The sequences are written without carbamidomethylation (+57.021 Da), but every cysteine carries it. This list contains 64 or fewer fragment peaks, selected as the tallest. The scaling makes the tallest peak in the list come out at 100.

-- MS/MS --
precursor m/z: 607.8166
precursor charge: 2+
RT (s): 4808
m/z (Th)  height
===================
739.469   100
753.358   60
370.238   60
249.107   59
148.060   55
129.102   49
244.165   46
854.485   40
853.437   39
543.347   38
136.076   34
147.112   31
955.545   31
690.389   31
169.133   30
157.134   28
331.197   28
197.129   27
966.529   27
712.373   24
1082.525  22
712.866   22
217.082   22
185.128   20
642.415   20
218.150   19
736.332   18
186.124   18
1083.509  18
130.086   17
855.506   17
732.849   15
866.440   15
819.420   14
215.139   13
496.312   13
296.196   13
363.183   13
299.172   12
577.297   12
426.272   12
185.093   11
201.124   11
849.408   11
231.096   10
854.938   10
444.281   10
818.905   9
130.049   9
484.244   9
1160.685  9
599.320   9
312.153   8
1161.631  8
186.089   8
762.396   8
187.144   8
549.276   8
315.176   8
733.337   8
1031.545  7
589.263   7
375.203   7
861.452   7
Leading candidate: KGYEVIYLTE - 99%
PTMs: none
Formula: C57H87N11O18
Mass error: -3.6 ppm
Backbone bonds with an ion: 7 of 9
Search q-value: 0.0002
Organism: Cricetulus griseus
Termini: one end was not made by the enzyme
What each peak is:
  130.049 y(1)-H2O
  136.076 imm. Y
  148.060 y(1)
  186.124 b(2)
  231.096 y(2)-H2O
  249.107 y(2)
  577.297 b(5)
  690.389 b(6)
  853.437 b(7)
  866.440 y(7)
  966.529 b(8)

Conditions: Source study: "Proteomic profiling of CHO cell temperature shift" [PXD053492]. Species sampled: Cricetulus griseus. The sample: strain: CHO-K1 (monoclonal antibody producing); material: cells; medium: SFM-II; treatment: 37 °C (no shift). For digestion, trypsin was used. Run on Orbitrap Eclipse, fragmented with HCD.